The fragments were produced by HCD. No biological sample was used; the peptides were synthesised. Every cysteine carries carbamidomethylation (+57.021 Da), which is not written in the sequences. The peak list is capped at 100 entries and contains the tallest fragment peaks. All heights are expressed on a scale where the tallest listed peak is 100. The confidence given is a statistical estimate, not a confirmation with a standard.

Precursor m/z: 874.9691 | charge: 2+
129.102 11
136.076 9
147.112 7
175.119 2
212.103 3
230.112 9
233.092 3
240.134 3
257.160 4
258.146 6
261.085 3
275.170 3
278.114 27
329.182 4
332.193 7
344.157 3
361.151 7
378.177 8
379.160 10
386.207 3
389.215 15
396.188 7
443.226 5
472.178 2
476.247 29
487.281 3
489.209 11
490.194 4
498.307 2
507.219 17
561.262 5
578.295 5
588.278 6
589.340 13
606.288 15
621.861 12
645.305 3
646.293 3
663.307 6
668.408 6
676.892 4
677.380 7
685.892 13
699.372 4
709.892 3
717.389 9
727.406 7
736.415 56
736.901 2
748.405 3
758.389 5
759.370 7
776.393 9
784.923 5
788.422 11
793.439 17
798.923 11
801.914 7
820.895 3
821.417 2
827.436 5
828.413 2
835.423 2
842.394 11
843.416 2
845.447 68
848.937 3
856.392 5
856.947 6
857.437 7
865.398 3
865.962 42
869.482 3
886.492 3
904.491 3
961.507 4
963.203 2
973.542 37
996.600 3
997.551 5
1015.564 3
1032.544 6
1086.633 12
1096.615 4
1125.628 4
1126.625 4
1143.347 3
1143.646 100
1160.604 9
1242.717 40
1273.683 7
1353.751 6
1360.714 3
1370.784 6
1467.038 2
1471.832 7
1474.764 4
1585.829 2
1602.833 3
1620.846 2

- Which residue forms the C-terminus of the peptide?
  Lysine (K)

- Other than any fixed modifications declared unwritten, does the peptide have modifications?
  None to report.

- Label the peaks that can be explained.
  147.112 [y1]; 275.170 [y2]; 332.193 [y3]; 389.215 [y4]; 476.247 [y5]; 717.389 [y7]; 788.422 [y8]; 845.447 [y9]; 973.542 [y10]; 487.281 [y10++]; 1086.633 [y11]; 1143.646 [y12]; 1242.717 [y13]; 621.861 [y13++]; 1370.784 [y14]; 685.892 [y14++]; 1471.832 [y15]; 736.415 [y15++]; 793.439 [y16++]; 278.114 [b2]; 379.160 [b3]; 507.219 [b4]; 606.288 [b5]; 663.307 [b6]; 776.393 [b7]; 904.491 [b8]; 961.507 [b9]; 1032.544 [b10]; 1160.604 [b11]; 1273.683 [b12]; 1360.714 [b13]; 1474.764 [b15]; 1602.833 [b16]; 801.914 [b16++]; 129.102 [y1-H2O]; 257.160 [y2-H2O]; 258.146 [y2-NH3]; 699.372 [y7-H2O]; 386.207 [y8-NH3++]; 827.436 [y9-H2O]; 828.413 [y9-NH3]; 1125.628 [y12-H2O]; 1126.625 [y12-NH3]; 1353.751 [y14-NH3]; 676.892 [y14-H2O++]; 677.380 [y14-NH3++]; 727.406 [y15-H2O++]; 784.923 [y16-NH3++]; 261.085 [b2-NH3]; 361.151 [b3-H2O]; 489.209 [b4-H2O]; 490.194 [b4-NH3]; 588.278 [b5-H2O]; 645.305 [b6-H2O]; 758.389 [b7-H2O]; 759.370 [b7-NH3]; 578.295 [a5]; 865.962 [prec-H2O++]; 212.103 [internal-TQ-H2O]; 230.112 [internal-TQ]; 329.182 [internal-TQV]; 344.157 [internal-NTQ]; 443.226 [internal-NTQV]; 136.076 [imm. Y]

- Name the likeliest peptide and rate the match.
  YNTQVGLKGAQLSGGQK
Est. probability: 0.99

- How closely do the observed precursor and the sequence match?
  The computed m/z is 874.9681; the error is therefore +1.1 ppm.

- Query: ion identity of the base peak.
  Peak m/z 1143.646 -> y12: the last 12 residues (GLKGAQLSGGQK), charge 1+.

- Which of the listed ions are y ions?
  y1, y2, y3, y4, y5, y7, y8, y9, y10, y11, y12, y13, y14, y15 and y16.

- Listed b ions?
  b2, b3, b4, b5, b6, b7, b8, b9, b10, b11, b12, b13, b15 and b16.